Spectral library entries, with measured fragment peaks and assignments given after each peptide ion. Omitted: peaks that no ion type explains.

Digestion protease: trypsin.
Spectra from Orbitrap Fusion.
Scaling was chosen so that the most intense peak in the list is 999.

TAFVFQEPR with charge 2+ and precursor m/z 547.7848
120.0802	569	Imm-F
145.0964	302	a2+
173.0913	316	b2+
175.1182	118	y1+
219.1118	47	AF internal
219.1484	280	FV-CO internal
247.1437	135	FV internal
255.1437	59	y2-NH3+
272.1709	283	y2+
320.1599	326	b3+
338.6744	62	y5++
391.2352	37	a4+
401.2125	99	y3+
419.2297	33	b4+
529.2737	218	y4+
676.3403	999	y5+
694.3586	65	b6+
775.4082	496	y6+
922.4758	404	y7+
Conf.: 0.99

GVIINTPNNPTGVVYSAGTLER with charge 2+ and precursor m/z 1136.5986
175.1187	92	y1+
199.1789	60	II-CO internal
216.0974	103	NT internal
227.1749	70	II internal
270.1807	634	b3+
326.1447	147	PNN internal
329.1805	91	INT internal
383.2648	144	b4+
417.2459	131	y3+
575.3154	297	y5+
580.3441	111	b6-H2O+
581.3337	210	b6-NH3+
598.3560	227	b6+
646.3511	146	y6+
733.3845	369	y7+
837.9244	495	y16++
888.4483	241	y17++
896.4431	509	y8+
906.4697	181	b9-NH3+
936.4727	124	y18-H2O++
936.9681	165	y18-H2O++ isotope
995.5149	558	y9+
1127.5830	117	prec-H2O++
1128.0940	265	prec-NH3++
1151.6073	353	y11+
1349.7032	999	y13+
1463.7395	158	y14+
1674.8364	789	y16+
1871.9318	89	y18-H2O+
1889.9457	145	y18+
Conf.: 0.99

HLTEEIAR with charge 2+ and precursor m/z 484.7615
110.0705	545	Imm-H
158.0921	27	y1-NH3+
175.1180	223	y1+
223.1543	518	a2+
251.1494	721	b2+
359.2390	72	y3+
475.7539	318	prec-H2O++
488.2841	68	y4+
617.3256	114	y5+
700.3576	68	y6-H2O+
718.3718	999	y6+
813.4449	35	y7-H2O+
831.4548	432	y7+
Conf.: 0.99

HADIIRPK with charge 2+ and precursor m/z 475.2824
110.0707	999	Imm-H
129.1016	799	y1-H2O+
130.0862	106	y1-NH3+
147.1119	302	y1+
181.1077	326	a2+
209.1026	930	b2+
226.1546	106	y2-H2O+
244.1654	316	y2+
306.1174	123	b3-H2O+
324.1288	168	b3+
437.2108	108	b4+
513.3489	224	y4+
626.4399	233	y5+
741.4619	902	y6+
812.4993	633	y7+
Conf.: 0.99

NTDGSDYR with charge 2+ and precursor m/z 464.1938
136.0753	169	Imm-Y
175.1183	302	y1+
188.1022	341	a2+
199.0720	156	b2-NH3+
216.0978	308	b2+
338.1815	999	y2+
453.2145	141	y3+
540.2394	170	y4+
597.2620	536	y5+
712.2900	679	y6+
Conf.: 0.99

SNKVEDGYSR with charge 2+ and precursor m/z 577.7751
136.0751	197	Imm-Y
175.1181	132	y1+
202.0829	103	b2+
313.1490	156	b3-NH3+
330.1746	180	b3+
411.2327	116	b4-H2O+
429.2439	445	b4+
477.2379	421	y8++
482.2345	466	y4+
558.2850	169	b5+
569.2632	463	prec-NH3++
597.2570	288	y5+
726.3028	999	y6+
825.3704	893	y7+
Conf.: 0.99